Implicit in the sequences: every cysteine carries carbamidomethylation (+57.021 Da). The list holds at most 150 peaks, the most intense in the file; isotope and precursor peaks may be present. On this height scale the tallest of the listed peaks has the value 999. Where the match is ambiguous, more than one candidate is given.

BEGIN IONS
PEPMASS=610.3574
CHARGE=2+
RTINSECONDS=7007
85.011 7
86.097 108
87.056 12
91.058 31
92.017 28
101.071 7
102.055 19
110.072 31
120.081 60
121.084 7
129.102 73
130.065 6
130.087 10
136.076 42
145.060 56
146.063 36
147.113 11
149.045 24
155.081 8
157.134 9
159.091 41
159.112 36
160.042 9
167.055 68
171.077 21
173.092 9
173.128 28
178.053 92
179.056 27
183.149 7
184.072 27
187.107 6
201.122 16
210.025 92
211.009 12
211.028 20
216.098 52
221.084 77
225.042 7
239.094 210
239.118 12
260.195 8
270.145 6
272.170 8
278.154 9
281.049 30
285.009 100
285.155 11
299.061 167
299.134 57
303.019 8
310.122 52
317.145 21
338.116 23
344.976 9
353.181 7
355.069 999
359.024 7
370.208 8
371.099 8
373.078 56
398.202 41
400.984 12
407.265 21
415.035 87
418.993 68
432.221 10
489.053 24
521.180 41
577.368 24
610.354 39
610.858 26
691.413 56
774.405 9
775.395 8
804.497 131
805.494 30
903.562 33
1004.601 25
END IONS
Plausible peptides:
1. SGATVINGLFLK (prob. 99%)
Elemental formula: C56H94N14O16 | Calculated mass: 1218.6972 Da | Precursor mass error: +2.5 ppm | Intensity explained: 24% | Cleavages seen: 9 of 11 | Protein: Geranylgeranyl diphosphate reductase, chloroplastic (CHLP, Q9CA67) | Measured neutral mass: 1218.700 Da | Order not fixed by the main ion series: S1-G2, G8-L9
Matched peaks:
mz,ion
86.097,L/I immonium
87.056,N immonium
120.081,F immonium
121.084,F immonium isotope
129.102,y1-H2O
130.087,y1-NH3
145.060,b2
147.113,y1
216.098,b3
260.195,y2
285.155,internal-ING
299.134,b4-H2O
317.145,b4
398.202,b5-H2O
407.265,y3
432.221,internal-NGLF
577.368,y5
610.354,p^2+
610.858,p^2+ isotope
691.413,y6
804.497,y7
805.494,y7 isotope
903.562,y8

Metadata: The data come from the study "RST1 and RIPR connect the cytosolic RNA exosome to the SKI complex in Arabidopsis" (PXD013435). The sample was sourced from Arabidopsis thaliana. Conditions of this sample: strain: Col-0; material: flower buds. The enzyme used for digestion was trypsin. Data were collected on Q Exactive.